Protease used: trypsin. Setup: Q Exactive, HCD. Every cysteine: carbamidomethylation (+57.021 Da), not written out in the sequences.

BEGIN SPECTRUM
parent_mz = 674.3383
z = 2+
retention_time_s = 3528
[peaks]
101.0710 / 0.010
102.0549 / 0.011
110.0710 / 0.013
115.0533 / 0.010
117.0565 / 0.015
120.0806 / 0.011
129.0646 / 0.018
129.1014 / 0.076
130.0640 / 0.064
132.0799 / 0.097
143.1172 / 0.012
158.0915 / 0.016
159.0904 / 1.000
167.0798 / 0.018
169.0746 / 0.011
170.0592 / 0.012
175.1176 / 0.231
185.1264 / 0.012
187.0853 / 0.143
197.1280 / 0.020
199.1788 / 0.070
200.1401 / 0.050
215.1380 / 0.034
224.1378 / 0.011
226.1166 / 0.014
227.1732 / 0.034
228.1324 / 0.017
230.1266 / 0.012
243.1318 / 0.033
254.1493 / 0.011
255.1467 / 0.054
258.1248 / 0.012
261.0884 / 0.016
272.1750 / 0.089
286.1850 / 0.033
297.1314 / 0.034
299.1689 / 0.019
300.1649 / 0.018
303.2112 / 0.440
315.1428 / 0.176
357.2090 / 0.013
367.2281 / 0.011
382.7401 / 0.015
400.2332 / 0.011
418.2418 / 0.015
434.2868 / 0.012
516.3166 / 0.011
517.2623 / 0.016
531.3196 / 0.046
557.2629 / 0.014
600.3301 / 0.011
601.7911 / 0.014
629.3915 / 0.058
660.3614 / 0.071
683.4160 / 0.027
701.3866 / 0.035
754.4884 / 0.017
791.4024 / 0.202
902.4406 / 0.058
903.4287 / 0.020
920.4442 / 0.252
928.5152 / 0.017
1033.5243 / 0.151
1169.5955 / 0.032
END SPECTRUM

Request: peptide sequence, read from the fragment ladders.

The precursor ion (m/z 674.3383, charge 2+) has a neutral mass of 1346.662 Da.

Start at 19.018 (water plus a proton) and follow the y series from the C-terminus:
y1 175.1176: +156.0998 = R
y2 303.2112: +128.0936 = K
y3 418.2418: +115.0306 = D
y4 531.3196: +113.0778 = L/I
y5 660.3614: +129.0418 = E
y6 791.4024: +131.0410 = M
y7 920.4442: +129.0418 = E
y8 1033.5243: +113.0801 = L/I
From the last y ion to the whole peptide (MH+): 314.15 = a gap (could be Q + W, in either order)

b ions in order from the N-terminus, measured from a proton (1.007):
b 129.0646: +128.0573 = a gap (could be Q, or A + G, in either order)
b 315.1428: +186.0782 = W
b 557.2629: +242.1201 = a gap (could be E + L/I, or K + N, or N + Q, in either order)

Sequence with mass gaps: [gap 128.0573]WLEMELDKR. L = Leu or Ile.

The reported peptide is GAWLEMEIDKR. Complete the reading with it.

128.0573 Da is GA, whose residues add up to 128.059.
The whole peptide comes to 1346.665 Da, against 1346.662 measured.

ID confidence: 99%
What each peak is:
a2	101.0710
Imm-E	102.0549
b2	129.0646
y1-NH3	158.0915
Imm-W	159.0904
y1	175.1176
internal LE-CO	215.1380
internal LE	243.1318
internal EM	261.0884
y2-NH3	286.1850
b3-H2O	297.1314
y2	303.2112
b3	315.1428
internal IDK	357.2090
y3	418.2418
y8²⁺	517.2623
y4	531.3196
b5	557.2629
y9-NH3²⁺	601.7911
y5	660.3614
y6	791.4024
y7-H2O	902.4406
y7	920.4442
y8	1033.5243